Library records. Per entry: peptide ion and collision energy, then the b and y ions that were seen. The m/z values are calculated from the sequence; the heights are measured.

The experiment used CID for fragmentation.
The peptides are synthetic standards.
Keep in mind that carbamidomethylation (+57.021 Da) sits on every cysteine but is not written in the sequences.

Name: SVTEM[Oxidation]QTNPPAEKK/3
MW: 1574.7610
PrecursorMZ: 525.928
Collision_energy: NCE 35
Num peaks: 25
187.108 5 b2
238.147 1 y4²⁺
275.208 1 y2
286.674 1 y5²⁺
288.155 1 b3
335.200 2 y6²⁺
392.222 1 y7²⁺
404.250 1 y3
417.198 1 b4
442.745 1 y8²⁺
564.233 1 b5
572.340 1 y5
580.292 3 y10²⁺
644.814 5 y11²⁺
669.393 2 y6
692.292 1 b6
695.338 100 y12²⁺
715.335 1 b13²⁺
744.872 1 y13²⁺
783.436 1 y7
793.340 1 b7
884.484 1 y8
907.383 1 b8
1172.525 1 b11
1301.568 1 b12

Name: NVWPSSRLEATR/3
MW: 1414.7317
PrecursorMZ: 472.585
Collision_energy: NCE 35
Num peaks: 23
174.106 1 y3²⁺
175.119 39 y1
214.119 17 b2
276.167 7 y2
347.204 35 y3
373.219 15 y6²⁺
400.198 20 b3
414.212 12 b7²⁺
416.735 6 y7²⁺
476.246 6 y4
497.251 4 b4
508.778 81 y9²⁺
535.275 13 b9²⁺
584.283 6 b5
589.330 15 y5
601.817 100 y10²⁺
651.352 8 y11²⁺
671.315 29 b6
745.432 2 y6
827.416 3 b7
832.464 1 y7
1016.548 1 y9
1069.542 1 b9

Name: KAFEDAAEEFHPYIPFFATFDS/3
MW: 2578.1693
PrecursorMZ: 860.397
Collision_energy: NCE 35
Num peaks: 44
238.629 1 b4²⁺
296.142 1 b5²⁺
331.661 1 b6²⁺
347.208 1 b3
367.179 1 b7²⁺
368.145 4 y3
469.193 4 y4
476.250 1 b4
496.222 1 b9²⁺
540.230 4 y5
591.277 1 b5
638.286 4 b11²⁺
662.314 1 b6
686.812 3 b12²⁺
687.298 6 y6
721.343 8 y12²⁺
733.352 11 b7
768.344 6 b13²⁺
794.877 11 y13²⁺
824.886 100 b14²⁺
834.367 4 y7
862.394 1 b8
873.412 1 b15²⁺
931.420 27 y8
946.946 50 b16²⁺
959.438 1 y16²⁺
991.437 3 b9
1020.481 44 b17²⁺
1044.504 4 y9
1052.470 1 y18²⁺
1055.999 77 b18²⁺
1106.523 53 b19²⁺
1138.505 1 b10
1180.057 19 b20²⁺
1190.526 1 y20²⁺
1207.567 1 y10
1226.044 1 y21²⁺
1237.571 1 b21²⁺
1275.564 1 b11
1304.620 1 y11
1372.617 1 b12
1441.679 1 y12
1535.680 1 b13
1648.764 1 b14

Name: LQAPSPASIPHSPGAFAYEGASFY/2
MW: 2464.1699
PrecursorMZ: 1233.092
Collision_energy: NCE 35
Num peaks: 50
410.240 1 b4
416.182 1 y3
487.219 1 y4
497.272 2 b5
544.240 2 y5
594.325 1 b6
642.341 1 b13²⁺
665.362 4 b7
673.283 4 y6
706.370 1 b15²⁺
752.331 2 y14²⁺
752.394 2 b8
779.904 1 b16²⁺
815.423 1 b17²⁺
836.346 7 y7
857.399 1 y16²⁺
865.478 22 b9
896.954 1 b18²⁺
900.915 1 y17²⁺
907.383 3 y8
936.434 1 y18²⁺
961.476 8 b19²⁺
962.531 1 b10
984.960 10 y19²⁺
989.987 5 b20²⁺
1028.476 3 y20²⁺
1054.452 3 y9
1069.021 12 b22²⁺
1077.002 100 y21²⁺
1099.589 10 b11
1125.489 3 y10
1176.550 2 y23²⁺
1182.510 1 y11
1186.621 17 b12
1279.563 16 y12
1283.674 1 b13
1340.696 2 b14
1366.595 5 y13
1411.733 8 b15
1503.654 3 y14
1558.801 9 b16
1600.707 73 y15
1629.838 13 b17
1713.791 7 y16
1792.902 12 b18
1800.823 11 y17
1871.860 1 y18
1921.944 8 b19
1968.913 12 y19
1978.966 1 b20

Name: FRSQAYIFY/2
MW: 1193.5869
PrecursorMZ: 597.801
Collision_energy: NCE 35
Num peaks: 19
182.081 10 y1
304.177 2 b2
329.150 69 y2
377.188 1 b6²⁺
391.209 1 b3
433.730 11 b7²⁺
442.234 10 y3
507.264 92 b8²⁺
519.267 3 b4
524.267 1 y8²⁺
590.305 6 b5
605.297 1 y4
676.334 1 y5
753.368 21 b6
804.393 1 y6
866.452 100 b7
891.425 2 y7
1013.520 36 b8
1047.526 1 y8

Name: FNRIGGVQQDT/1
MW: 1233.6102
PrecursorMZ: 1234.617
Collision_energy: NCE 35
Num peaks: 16
363.151 1 y3
418.220 1 b3
491.210 1 y4
531.304 1 b4
588.325 1 b5
590.278 1 y5
645.347 1 b6
647.299 1 y6
704.321 1 y7
744.415 1 b7
817.405 1 y8
872.474 3 b8
973.506 3 y9
1000.532 4 b9
1087.549 1 y10
1115.559 100 b10

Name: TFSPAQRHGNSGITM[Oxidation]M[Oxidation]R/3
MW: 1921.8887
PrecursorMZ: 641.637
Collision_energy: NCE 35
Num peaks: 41
235.099 1 y3²⁺
249.123 5 b2
285.622 1 y4²⁺
322.154 1 y2
336.155 3 b3
342.164 1 y5²⁺
370.675 1 y6²⁺
394.706 1 b7²⁺
414.191 1 y7²⁺
433.208 1 b4
463.236 3 b8²⁺
469.190 2 y3
471.213 1 y8²⁺
499.723 2 y9²⁺
504.245 1 b5
548.768 4 b10²⁺
568.253 6 y10²⁺
570.237 6 y4
620.794 100 b12²⁺
632.304 15 b6
677.337 4 b13²⁺
683.321 1 y5
710.333 5 y12²⁺
727.860 1 b14²⁺
740.343 4 y6
745.851 5 y13²⁺
788.405 2 b7
794.378 53 y14²⁺
801.378 1 b15²⁺
827.375 3 y7
837.894 56 y15²⁺
874.896 1 b16²⁺
911.428 2 y16²⁺
925.464 2 b8
941.418 1 y8
982.485 1 b9
998.439 2 y9
1096.528 1 b10
1135.498 1 y10
1183.560 1 b11
1419.658 1 y12

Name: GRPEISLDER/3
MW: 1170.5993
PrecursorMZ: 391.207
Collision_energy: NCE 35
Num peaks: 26
152.584 1 y2²⁺
156.095 1 b3²⁺
175.119 9 y1
210.098 3 y3²⁺
214.130 2 b2
220.616 2 b4²⁺
266.640 40 y4²⁺
277.158 43 b5²⁺
304.162 18 y2
310.156 73 y5²⁺
320.674 96 b6²⁺
366.698 9 y6²⁺
377.216 78 b7²⁺
419.188 100 y3
431.219 1 y7²⁺
434.730 14 b8²⁺
440.225 20 b4
479.746 4 y8²⁺
499.251 5 b9²⁺
532.273 49 y4
553.309 52 b5
557.796 1 y9²⁺
619.305 36 y5
640.341 25 b6
732.389 1 y6
753.425 1 b7

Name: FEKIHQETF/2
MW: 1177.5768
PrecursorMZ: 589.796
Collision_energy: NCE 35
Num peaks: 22
166.086 1 y1
267.134 16 y2
277.118 17 b2
328.182 1 b5²⁺
331.151 1 y5²⁺
392.211 4 b6²⁺
396.177 3 y3
405.213 6 b3
451.740 19 y7²⁺
456.732 18 b7²⁺
507.256 100 b8²⁺
516.261 17 y8²⁺
518.297 22 b4
524.235 14 y4
655.356 44 b5
661.294 28 y5
774.378 15 y6
783.415 18 b6
902.473 24 y7
912.457 22 b7
1013.505 4 b8
1031.516 3 y8

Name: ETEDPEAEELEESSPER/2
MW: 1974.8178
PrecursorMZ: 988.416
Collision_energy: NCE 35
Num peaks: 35
304.162 1 y2
360.140 1 b3
401.214 48 y3
475.167 13 b4
488.246 52 y4
538.249 1 y9²⁺
572.220 2 b5
575.278 57 y5
602.770 1 y10²⁺
638.289 1 y11²⁺
701.262 13 b6
704.321 82 y6
751.336 86 y13²⁺
772.300 24 b7
808.850 9 y14²⁺
833.364 85 y7
873.371 11 y15²⁺
901.342 33 b8
923.895 10 y16²⁺
946.448 57 y8
1030.385 20 b9
1075.490 81 y9
1143.469 24 b10
1204.533 70 y10
1272.511 26 b11
1275.570 53 y11
1401.554 21 b12
1404.613 6 y12
1488.586 18 b13
1501.665 100 y13
1575.618 13 b14
1616.692 18 y14
1672.671 1 b15
1745.735 2 y15
1801.713 3 b16

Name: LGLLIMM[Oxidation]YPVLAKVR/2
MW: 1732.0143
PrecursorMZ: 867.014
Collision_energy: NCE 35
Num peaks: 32
274.187 2 y2
284.197 13 b3
397.281 19 b4
402.282 9 y3
473.298 12 y8²⁺
473.319 12 y4
510.365 10 b5
546.815 3 y9²⁺
586.404 13 y5
612.336 14 y10²⁺
641.405 8 b6
668.878 27 y11²⁺
685.472 5 y6
725.420 32 y12²⁺
730.424 2 b13²⁺
779.959 2 b14²⁺
781.962 13 y13²⁺
782.525 96 y7
788.441 7 b7
810.472 15 y14²⁺
945.588 71 y8
951.504 11 b8
1048.557 2 b9
1092.623 51 y9
1147.625 5 b10
1223.664 100 y10
1260.709 4 b11
1331.747 4 b12
1336.748 29 y11
1449.832 2 y12
1459.842 1 b13
1558.910 5 b14